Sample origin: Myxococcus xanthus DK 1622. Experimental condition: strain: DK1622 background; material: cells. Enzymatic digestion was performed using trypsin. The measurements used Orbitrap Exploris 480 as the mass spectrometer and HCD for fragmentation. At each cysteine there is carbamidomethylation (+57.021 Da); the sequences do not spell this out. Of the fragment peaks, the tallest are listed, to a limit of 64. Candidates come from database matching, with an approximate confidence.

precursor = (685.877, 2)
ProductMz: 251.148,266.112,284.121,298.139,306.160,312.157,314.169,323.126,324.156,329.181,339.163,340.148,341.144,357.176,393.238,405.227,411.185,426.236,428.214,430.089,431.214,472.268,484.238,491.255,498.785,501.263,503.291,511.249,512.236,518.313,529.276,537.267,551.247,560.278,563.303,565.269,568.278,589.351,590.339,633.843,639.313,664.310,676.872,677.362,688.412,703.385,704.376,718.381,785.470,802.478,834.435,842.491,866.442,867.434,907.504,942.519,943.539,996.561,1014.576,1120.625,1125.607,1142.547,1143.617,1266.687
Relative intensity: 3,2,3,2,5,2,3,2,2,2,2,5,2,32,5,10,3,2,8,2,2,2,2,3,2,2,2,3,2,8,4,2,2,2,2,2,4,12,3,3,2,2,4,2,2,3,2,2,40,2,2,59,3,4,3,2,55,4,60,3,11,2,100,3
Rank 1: NIEATGPVAIVMR
Reliability: 0.99
Alternatives: -
Modifications: none
Chemical formula: C59H103N17O18S
Calculated mass: 1369.7388 Da
Cleavages seen: 10 of 12
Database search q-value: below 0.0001
Protein match: Aspartate carbamoyltransferase catalytic subunit (pyrB, Q1D6L9)
Protein positions: 89-101
Species: Myxococcus xanthus
Peak labels:
y11: 1143.617
y10: 1014.576
y8: 842.491
y9: 943.539
y7: 785.470
b3: 357.176
y5: 589.351
y11-H2O: 1125.607
y3: 405.227
b4: 428.214
y4: 518.313
y7(2+): 393.238
y2: 306.160
b3-NH3: 340.148
y10-H2O: 996.561
precursor-H2O(2+): 676.872
b4-NH3: 411.185
internal IEA: 314.169
b5-H2O: 511.249
y9(2+): 472.268
b5-NH3: 512.236
b3-H2O: 339.163
y11-H2O(2+): 563.303
precursor-NH3(2+): 677.362
a3: 329.181
y6: 688.412
y10-H2O(2+): 498.785